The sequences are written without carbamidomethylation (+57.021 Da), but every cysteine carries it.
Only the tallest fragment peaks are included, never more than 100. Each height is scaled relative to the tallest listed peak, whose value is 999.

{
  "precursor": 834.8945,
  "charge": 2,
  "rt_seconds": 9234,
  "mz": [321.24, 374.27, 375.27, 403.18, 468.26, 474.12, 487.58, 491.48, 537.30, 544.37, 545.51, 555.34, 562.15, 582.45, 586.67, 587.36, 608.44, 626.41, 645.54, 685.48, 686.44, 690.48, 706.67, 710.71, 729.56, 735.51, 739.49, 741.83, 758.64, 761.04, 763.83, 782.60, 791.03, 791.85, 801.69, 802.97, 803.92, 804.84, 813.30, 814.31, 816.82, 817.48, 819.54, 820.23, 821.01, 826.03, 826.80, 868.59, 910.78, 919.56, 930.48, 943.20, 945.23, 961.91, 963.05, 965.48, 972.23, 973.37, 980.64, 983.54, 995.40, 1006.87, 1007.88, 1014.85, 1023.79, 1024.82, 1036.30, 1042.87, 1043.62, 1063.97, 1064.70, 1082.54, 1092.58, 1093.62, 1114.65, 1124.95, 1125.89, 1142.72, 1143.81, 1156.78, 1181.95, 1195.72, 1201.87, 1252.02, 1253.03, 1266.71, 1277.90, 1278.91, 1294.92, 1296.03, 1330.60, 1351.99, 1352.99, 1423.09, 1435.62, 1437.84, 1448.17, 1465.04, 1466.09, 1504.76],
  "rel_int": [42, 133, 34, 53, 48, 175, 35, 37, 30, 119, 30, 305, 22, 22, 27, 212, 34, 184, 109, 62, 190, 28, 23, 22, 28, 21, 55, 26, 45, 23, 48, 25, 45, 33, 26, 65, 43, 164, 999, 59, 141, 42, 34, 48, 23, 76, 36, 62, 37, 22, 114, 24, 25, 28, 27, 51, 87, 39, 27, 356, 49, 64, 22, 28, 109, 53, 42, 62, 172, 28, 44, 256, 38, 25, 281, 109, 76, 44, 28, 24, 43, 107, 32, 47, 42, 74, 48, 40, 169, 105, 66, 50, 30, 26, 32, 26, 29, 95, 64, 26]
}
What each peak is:
321.24	y3
403.18	b3
468.26	y4
474.12	b4
537.30	y5-H2O
555.34	y5
587.36	b5
608.44	y6-H2O
626.41	y6
686.44	b6
690.48	y13^2
739.49	y7
868.59	y8
930.48	b8
965.48	y9-H2O
983.54	y9
1043.62	b9
1082.54	y10
1114.65	b10
1195.72	y11
1266.71	y12
1330.60	b12-H2O
1504.76	b14-H2O
Rank 1: [+43.0058]-DMLALVDELASM[+15.9949]SSK
Estimated probability: 90%
Mods: carbamylation on the N-terminus and oxidation on M12
Chemical formula: C68H117N17O27S2
Precursor mass error: -0.1 ppm
Share of listed intensity explained: 38%
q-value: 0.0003
Protein: NADH dehydrogenase (ahpF, P42974)
Taxon: Bacillus subtilis
Stretches of unproven order: D1-M2, S13-K15

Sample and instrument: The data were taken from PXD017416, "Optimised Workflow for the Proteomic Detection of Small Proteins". The sample material stems from Bacillus subtilis subsp. subtilis str. 168. Recorded for this sample: strain: 168 trp+; material: cells; extract: Lys-C digest; method: LTQ Orbitrap Elite, CID. For these spectra the fragmentation method was CID. Fragment masses are of low resolution, good to about 0.5 m/z.